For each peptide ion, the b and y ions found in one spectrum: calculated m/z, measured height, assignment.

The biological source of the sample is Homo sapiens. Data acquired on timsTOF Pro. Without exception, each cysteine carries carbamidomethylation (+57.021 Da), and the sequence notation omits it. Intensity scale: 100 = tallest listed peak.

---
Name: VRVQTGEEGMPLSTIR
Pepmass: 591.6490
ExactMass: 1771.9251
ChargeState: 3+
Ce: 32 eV
mzs: [288.203,343.713,476.283,584.352,589.367,641.373,686.420,770.416,817.460,874.482,899.458,956.480,1087.520]
intensities: [53.9,82.7,82.7,54.8,51.0,100.0,59.6,29.8,79.8,34.6,22.1,8.7,45.2]
label: ["y2","y6^2","y4","b5","y5","b6","y6","b7","y7","y8","b8","b9","b10"]

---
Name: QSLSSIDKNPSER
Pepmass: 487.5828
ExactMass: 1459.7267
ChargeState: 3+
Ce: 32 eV
mzs: [304.162,416.214,488.246,602.289,730.384,731.357,845.411,958.495]
intensities: [27.8,92.7,34.6,100.0,12.7,24.9,24.9,30.7]
label: ["y2","b4","y4","y5","y6","b7","y7","y8"]

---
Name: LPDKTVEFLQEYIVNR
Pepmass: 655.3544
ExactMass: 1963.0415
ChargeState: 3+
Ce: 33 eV
mzs: [289.162,388.230,454.266,465.750,501.314,517.785,555.314,586.322,650.843,654.382,664.378,783.425,793.420,921.479,930.493,1034.563,1043.577,1300.678]
intensities: [58.1,83.1,7.3,71.8,100.0,32.3,62.9,85.5,52.4,58.9,77.4,57.3,70.9,41.1,52.4,54.8,42.7,16.9]
label: ["y2","y3","b4","b8^2","y4","y8^2","b5","b10^2","b11^2","b6","y5","b7","y6","y7","b8","y8","b9","b11"]

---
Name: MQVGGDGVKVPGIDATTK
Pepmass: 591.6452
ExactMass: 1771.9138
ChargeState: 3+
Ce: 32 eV
mzs: [210.626,349.208,359.175,401.719,420.245,515.301,705.378,707.880,744.334,757.415,802.430,872.429,901.499,971.498,1029.594,1185.684]
intensities: [10.6,76.6,70.2,88.3,95.8,100.0,58.5,90.4,50.0,96.8,37.2,43.6,52.1,37.2,10.6,35.1]
label: ["y4^2","y3","b3","y8^2","y4","y10^2","y7","y15^2","b8","y16^2","y8","b9","y9","b10","y10","y12"]

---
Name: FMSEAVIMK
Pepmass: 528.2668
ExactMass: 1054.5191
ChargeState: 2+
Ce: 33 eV
mzs: [278.153,391.237,561.343,566.228,690.385,777.417,908.458]
intensities: [60.2,100.0,61.9,68.7,52.5,83.1,52.5]
label: ["y2","y3","y5","b5","y6","y7","y8"]

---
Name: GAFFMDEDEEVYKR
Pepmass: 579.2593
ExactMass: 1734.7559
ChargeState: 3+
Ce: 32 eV
mzs: [466.277,469.733,565.346,591.767,657.288,694.388,730.822,823.431,938.458,1067.500,1182.527]
intensities: [69.6,72.2,41.7,40.0,82.6,87.0,100.0,26.1,74.8,46.1,56.5]
label: ["y3","y7^2","y4","y9^2","y10^2","y5","y11^2","y6","y7","y8","y9"]

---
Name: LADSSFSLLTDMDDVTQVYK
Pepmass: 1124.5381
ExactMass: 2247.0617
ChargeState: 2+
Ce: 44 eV
mzs: [310.176,537.303,638.351,708.320,821.404,934.488,967.473,1035.536,1098.514,1150.563,1213.541,1281.603,1314.588,1427.672,1540.756]
intensities: [93.7,87.3,82.7,69.1,72.7,100.0,20.9,38.2,46.4,57.3,36.4,33.6,93.7,38.2,49.1]
label: ["y2","y4","y5","b7","b8","b9","y8","b10","y9","b11","y10","b12","y11","y12","y13"]

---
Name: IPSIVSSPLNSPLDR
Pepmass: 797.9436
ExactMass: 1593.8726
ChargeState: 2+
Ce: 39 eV
mzs: [298.176,411.260,500.283,510.329,587.315,597.361,684.393,701.358,781.445,814.442,911.495,998.527,1085.559,1184.627,1297.711,1384.743,1481.796]
intensities: [100.0,63.2,53.8,66.0,46.2,47.2,54.7,53.8,32.1,63.2,59.4,70.8,54.7,50.9,59.4,67.0,8.5]
label: ["b3","b4","y4","b5","y5","b6","b7","y6","b8","y7","y8","y9","y10","y11","y12","y13","y14"]

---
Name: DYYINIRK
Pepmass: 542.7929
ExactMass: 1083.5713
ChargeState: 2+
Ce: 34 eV
mzs: [279.098,303.214,416.298,442.161,530.341,643.425,806.488,969.552]
intensities: [24.5,35.6,16.6,20.7,69.5,25.5,100.0,10.6]
label: ["b2","y2","y3","b3","y4","y5","y6","y7"]